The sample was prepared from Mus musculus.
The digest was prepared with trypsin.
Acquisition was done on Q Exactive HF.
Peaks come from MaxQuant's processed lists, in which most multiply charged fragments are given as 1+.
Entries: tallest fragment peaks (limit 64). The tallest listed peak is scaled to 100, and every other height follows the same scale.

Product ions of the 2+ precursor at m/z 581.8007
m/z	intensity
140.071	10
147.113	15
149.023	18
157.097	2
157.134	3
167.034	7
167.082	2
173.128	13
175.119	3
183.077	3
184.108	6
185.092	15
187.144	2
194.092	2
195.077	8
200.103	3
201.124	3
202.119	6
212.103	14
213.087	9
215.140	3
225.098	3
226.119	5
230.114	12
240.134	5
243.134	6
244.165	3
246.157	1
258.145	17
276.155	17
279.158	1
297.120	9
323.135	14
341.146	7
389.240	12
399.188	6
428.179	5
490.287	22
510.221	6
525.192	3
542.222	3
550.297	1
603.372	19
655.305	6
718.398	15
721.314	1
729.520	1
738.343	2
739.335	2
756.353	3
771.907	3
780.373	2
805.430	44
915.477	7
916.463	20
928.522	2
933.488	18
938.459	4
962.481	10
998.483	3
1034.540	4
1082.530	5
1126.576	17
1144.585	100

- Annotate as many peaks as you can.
  147.11 is y1, 276.16 is y2, 389.24 is y3, 490.29 is y4, 603.37 is y5, 718.40 is y6, 805.43 is y7, 933.49 is y8, 1034.54 is y9, 230.11 is b2, 258.15 is y2-H2O, 915.48 is y8-H2O, 916.46 is y8-NH3, 212.10 is b2-H2O, 213.09 is b2-NH3, 341.15 is b3-NH3, 428.18 is b4-NH3, 542.22 is b5-H2O, 655.31 is b6-H2O, 756.35 is b7-H2O, 998.48 is b9-H2O, 202.12 is a2, 187.14 is int. LT-CO, 215.14 is int. LT, 243.13 is int. IE

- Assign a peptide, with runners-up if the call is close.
  QTQSDLTIEK
ID confidence: 0.99

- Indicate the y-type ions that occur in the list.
  y1, y2, y3, y4, y5, y6, y7, y8 and y9.